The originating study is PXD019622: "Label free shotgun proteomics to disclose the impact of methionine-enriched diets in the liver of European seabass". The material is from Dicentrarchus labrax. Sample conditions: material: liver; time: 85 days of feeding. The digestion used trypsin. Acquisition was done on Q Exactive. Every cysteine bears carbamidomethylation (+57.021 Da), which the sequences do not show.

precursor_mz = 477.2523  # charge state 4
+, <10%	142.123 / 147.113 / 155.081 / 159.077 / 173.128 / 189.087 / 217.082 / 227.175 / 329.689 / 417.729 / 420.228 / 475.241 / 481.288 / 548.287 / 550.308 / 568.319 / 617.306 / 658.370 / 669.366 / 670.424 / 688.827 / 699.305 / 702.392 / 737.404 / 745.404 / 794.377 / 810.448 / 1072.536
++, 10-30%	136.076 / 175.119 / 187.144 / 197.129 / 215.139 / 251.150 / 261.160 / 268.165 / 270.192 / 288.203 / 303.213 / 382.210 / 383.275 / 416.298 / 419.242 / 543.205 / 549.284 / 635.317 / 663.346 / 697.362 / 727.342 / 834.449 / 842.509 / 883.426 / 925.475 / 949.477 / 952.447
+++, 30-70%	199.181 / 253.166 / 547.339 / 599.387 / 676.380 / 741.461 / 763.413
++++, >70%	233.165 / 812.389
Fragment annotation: y1 +K = 147.11; y2 +R = 303.21; y3 +L = 416.30; y4 +M = 547.34; y5 +E = 676.38; y6 +S = 763.41; y6 2+ = 382.21; y7 +A = 834.45; y7 2+ = 417.73; y8 +D = 949.48; y8 2+ = 475.24; y13 2+ = 688.83; y15 3+ +LR = 549.28; b2 +FI = 261.16; b10 = 1072.54; y5-H2O = 658.37; y5-H2O 2+ = 329.69; y6-H2O = 745.40; a2 = 233.17; internal ILR = 383.28; internal PGGSED = 543.21
Possible peptides:
* FILRPGGSEDASEMLRK: very high, 99%
Mods: none; Formula: C82H136N24O26S; Calculated mass: 1904.9778 Da; Precursor mass error: +1.2 ppm; Share of listed intensity explained: 41%; Backbone bonds with an ion: 10 of 16; Protein: Thimet oligopeptidase (thop1, A0A8C4EC02); Position in protein: 676-692; Neutral mass: 1904.980 Da